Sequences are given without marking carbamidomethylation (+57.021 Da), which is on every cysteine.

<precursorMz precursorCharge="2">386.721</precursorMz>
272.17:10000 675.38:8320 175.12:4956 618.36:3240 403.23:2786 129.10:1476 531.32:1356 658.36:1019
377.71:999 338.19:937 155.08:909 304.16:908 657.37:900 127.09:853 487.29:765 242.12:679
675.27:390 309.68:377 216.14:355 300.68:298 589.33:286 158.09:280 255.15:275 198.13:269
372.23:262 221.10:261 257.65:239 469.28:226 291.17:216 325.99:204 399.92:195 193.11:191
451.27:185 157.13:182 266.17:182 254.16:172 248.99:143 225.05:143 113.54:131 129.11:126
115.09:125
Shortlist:
  PGSKVER (confidence 0.99)
Share of listed intensity explained: 67%
From protein: ADP-ribose pyrophosphatase, mitochondrial (NUDT9, Q9BW91)
Measured neutral mass: 771.427 Da
Residues the ladder does not order: none
Assigned peaks:
a2 127.09
b2 155.08
y1-17 158.09
y1 175.12
internal SK-18 198.13
internal SK 216.14
b3 242.12
y4-17(2+) 257.65
y4(2+) 266.17
y5-18(2+) 300.68
y2 304.16
y5(2+) 309.68
y6(2+) 338.19
internal GSKV 372.23
parent-18(2+) 377.71
y3 403.23
b5-18 451.27
b5 469.28
y4 531.32
y5 618.36
y6-18 657.37
y6-17 658.36
y6 675.38

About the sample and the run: The sample was sourced from Homo sapiens. Fragmentation | HCD.